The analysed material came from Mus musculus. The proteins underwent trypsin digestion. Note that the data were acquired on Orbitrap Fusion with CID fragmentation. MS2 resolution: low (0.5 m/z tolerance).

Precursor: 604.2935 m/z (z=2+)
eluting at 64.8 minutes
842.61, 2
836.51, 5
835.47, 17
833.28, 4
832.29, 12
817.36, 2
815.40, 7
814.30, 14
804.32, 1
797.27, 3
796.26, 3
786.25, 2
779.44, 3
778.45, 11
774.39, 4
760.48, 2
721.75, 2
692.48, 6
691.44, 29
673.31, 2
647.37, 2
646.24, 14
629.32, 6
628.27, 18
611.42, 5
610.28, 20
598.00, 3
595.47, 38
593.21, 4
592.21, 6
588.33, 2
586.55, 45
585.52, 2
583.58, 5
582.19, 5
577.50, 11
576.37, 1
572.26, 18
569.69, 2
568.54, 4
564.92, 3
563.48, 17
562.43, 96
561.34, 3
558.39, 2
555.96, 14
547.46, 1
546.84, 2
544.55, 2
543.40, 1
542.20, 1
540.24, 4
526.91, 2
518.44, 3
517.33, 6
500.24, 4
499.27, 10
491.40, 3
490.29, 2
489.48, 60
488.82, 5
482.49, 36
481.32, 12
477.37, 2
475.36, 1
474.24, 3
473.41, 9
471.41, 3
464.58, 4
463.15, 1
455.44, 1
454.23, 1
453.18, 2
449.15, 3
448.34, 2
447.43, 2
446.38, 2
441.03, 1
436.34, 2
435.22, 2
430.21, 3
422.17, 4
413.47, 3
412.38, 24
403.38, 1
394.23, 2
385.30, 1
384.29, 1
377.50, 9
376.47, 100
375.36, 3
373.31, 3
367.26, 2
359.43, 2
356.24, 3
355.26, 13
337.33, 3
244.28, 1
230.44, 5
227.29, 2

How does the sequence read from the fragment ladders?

For the precursor at m/z 604.2935 in charge state 2+, the neutral mass is 1206.572 Da.

y series (read from the C-terminus; start 19.018, water plus a proton):
y1 376.47: +357.45 = K(+229.16)
y2 562.43: +185.96 = W
y3 691.44: +129.01 = E
y4 778.45: +87.01 = S
y5 835.47: +57.02 = G
The last y ion falls 372.11 short of MH+, which corresponds to a gap consistent with W + W

Reading from the N-terminal end, the b series starts at a proton (1.007):
b? 430.21: +429.20 = a gap of unknown composition
b? 517.33: +87.12 = S
b? 646.24: +128.91 = E
b? 832.29: +186.05 = W
Difference between MH+ less water and the last b ion: 357.28 = K(+229.16)

Reading, N- to C-terminus: (372.11 Da)GSEWK[TMT6plex] (unresolved stretches are given as masses).

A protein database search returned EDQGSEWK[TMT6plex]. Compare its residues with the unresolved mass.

EDQ accounts for the 372.11 gap (calc. 372.128).
The peptide's calculated mass is 1206.572 Da.

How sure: 99%
Fragment ions: 355.26 b3-H2O | 376.47 y1 | 377.50 y1 isotope | 430.21 b4 | 473.41 y6-H2O++ | 482.49 y6++ | 499.27 b5-H2O | 517.33 b5 | 518.44 b5 isotope | 562.43 y2 | 563.48 y2 isotope | 595.47 prec-H2O++ | 628.27 b6-H2O | 646.24 b6 | 647.37 b6 isotope | 691.44 y3 | 692.48 y3 isotope | 778.45 y4 | 779.44 y4 isotope | 814.30 b7-H2O | 832.29 b7 | 833.28 b7 isotope | 835.47 y5 | 836.51 y5 isotope